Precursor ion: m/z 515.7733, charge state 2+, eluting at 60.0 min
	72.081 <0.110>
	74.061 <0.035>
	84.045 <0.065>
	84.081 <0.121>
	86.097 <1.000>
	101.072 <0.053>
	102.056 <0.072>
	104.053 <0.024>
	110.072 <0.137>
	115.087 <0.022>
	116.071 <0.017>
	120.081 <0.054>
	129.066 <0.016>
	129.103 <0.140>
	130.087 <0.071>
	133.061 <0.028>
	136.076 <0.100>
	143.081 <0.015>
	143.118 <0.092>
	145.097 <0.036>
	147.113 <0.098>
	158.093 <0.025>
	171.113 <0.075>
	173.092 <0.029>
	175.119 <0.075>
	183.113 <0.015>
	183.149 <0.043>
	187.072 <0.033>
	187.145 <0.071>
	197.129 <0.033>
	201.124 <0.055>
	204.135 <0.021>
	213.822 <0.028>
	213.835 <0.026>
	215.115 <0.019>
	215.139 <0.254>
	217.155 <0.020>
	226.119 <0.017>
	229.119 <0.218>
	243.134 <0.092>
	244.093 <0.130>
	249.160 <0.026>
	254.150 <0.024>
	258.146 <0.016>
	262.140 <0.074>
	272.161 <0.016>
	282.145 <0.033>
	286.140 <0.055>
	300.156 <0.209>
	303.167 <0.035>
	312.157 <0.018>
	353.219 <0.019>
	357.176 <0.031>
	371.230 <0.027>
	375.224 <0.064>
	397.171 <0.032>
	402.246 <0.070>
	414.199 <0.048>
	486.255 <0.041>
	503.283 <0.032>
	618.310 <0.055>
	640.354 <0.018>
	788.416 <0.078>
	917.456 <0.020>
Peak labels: 147.11 y_1, 262.14 y_2, 375.22 y_3, 503.28 y_4, 618.31 y_5, 788.42 y_7, 917.46 y_8, 243.13 b_2, 300.16 b_3, 129.10 y_1-H2O, 130.09 y_1-NH3, 486.26 y_4-NH3, 282.15 b_3-H2O, 215.14 a_2, 272.16 a_3, 143.12 internal GI-CO, 171.11 internal GI, 187.07 internal EG, 201.12 internal ID-CO, 229.12 internal ID, 244.09 internal DQ, 286.14 internal GID, 357.18 internal IDQ, 414.20 internal GIDQ, 84.05 imm E-H2O, 84.08 imm K-NH3, 86.10 imm L/I, 101.07 imm Q, 102.06 imm E
Call: IEGIDQLDK (prob. 99%)
Monoisotopic mass: 1029.5342 Da
Taxon: Staphylococcus aureus

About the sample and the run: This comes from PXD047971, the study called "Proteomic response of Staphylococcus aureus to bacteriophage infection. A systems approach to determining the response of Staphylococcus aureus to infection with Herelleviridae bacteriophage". Organism(s): Staphylococcus aureus. Recorded for this sample: strain: SA191REV (sequence type 239); material: cells; medium: LB. Proteins were subjected to digestion with trypsin. Instrument used: Q Exactive HF.